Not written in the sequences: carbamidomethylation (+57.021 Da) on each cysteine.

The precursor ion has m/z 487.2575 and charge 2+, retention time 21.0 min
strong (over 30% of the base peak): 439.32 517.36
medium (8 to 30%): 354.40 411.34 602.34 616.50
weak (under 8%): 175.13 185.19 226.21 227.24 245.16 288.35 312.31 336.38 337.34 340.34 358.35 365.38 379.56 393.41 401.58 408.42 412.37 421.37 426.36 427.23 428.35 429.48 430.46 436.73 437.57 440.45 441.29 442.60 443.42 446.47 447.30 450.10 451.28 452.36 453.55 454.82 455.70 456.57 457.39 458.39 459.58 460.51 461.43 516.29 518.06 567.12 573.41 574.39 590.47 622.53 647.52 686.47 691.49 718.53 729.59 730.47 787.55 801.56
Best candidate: EDLVYQAK(+8)
P(correct): 99%
Formula: C37[13C]6H68N8[15N]2O15 | Cleavages seen: 5 of 7 | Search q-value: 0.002 | Protein: 14-3-3 protein epsilon (Ywhae, P62259) | Species: Mus musculus | Neutral mass: 972.500 Da
Identified fragments: 226.21 (y2); 354.40 (y3); 517.36 (y4); 616.50 (y5); 729.59 (y6); 365.38 (y6^2); 245.16 (b2); 358.35 (b3); 457.39 (b4); 340.34 (b3-H2O); 439.32 (b4-H2O); 602.34 (b5-H2O); 801.56 (b7-H2O); 440.45 (b4-H2O iso1); 458.39 (b4 iso1)

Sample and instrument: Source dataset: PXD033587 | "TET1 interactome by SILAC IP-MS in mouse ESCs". Sample source (organism): Mus musculus. Experimental condition: material: embryonic stem cells; silac mix: empty vector IP (light) vs Tet1 FLAG IP (heavy). Proteins were proteolysed with trypsin. Recorded with CID fragmentation (instrument: LTQ Orbitrap Velos). The fragment scans are low resolution (about ±0.5 m/z).